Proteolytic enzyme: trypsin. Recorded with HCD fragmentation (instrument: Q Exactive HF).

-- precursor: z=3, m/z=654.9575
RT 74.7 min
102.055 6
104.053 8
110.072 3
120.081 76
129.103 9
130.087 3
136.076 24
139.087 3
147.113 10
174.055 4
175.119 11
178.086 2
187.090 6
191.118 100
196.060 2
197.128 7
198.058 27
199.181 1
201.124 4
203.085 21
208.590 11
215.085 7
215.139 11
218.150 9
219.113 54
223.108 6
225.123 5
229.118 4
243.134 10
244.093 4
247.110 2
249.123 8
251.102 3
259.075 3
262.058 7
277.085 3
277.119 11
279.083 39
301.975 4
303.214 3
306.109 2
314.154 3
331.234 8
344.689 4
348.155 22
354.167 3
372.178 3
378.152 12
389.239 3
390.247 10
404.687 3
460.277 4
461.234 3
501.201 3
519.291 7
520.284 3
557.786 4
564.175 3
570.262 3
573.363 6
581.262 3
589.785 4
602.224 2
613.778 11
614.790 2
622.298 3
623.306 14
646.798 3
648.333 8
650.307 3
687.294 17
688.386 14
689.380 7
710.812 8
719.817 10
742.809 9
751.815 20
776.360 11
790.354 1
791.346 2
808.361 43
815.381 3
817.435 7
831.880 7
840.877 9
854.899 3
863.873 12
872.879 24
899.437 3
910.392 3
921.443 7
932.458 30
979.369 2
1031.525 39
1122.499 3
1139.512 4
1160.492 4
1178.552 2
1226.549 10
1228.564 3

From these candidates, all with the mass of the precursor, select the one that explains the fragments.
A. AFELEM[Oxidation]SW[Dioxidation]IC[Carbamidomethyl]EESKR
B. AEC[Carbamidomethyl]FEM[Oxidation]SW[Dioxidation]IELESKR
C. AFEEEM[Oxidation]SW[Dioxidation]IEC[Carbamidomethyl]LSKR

Choice A (AFELEM[Oxidation]SW[Dioxidation]IC[Carbamidomethyl]EESKR). Looking at matched b and y ions, we get 18 for A, 4 for B and 7 for C.

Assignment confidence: high
Fragment assignments:
| m/z | ion |
|---|---|
| 175.119 | y1 |
| 303.214 | y2 |
| 390.247 | y3 |
| 519.291 | y4 |
| 648.333 | y5 |
| 808.361 | y6 |
| 404.687 | y6²⁺ |
| 921.443 | y7 |
| 1139.512 | y8 |
| 570.262 | y8²⁺ |
| 1226.549 | y9 |
| 613.778 | y9²⁺ |
| 687.294 | y10²⁺ |
| 751.815 | y11²⁺ |
| 872.879 | y13²⁺ |
| 219.113 | b2 |
| 348.155 | b3 |
| 461.234 | b4 |
| 790.354 | y6-H2O |
| 791.346 | y6-NH3 |
| 1122.499 | y8-NH3 |
| 719.817 | y11-CH4SO²⁺ |
| 742.809 | y11-H2O²⁺ |
| 840.877 | y13-CH4SO²⁺ |
| 863.873 | y13-H2O²⁺ |
| 191.118 | a2 |
| 215.139 | internal EL-CO |
| 225.123 | internal EL-H2O |
| 243.134 | internal EL |
| 249.123 | internal FE-CO |
| 259.075 | internal EM[Oxidation]-H2O |
| 277.085 | internal EM[Oxidation] |
| 277.119 | internal FE |
| 306.109 | internal SW[Dioxidation] |
| 354.167 | internal ELE-H2O |
| 372.178 | internal ELE |
| 102.055 | immonium E |
| 104.053 | immonium M |
| 120.081 | immonium F |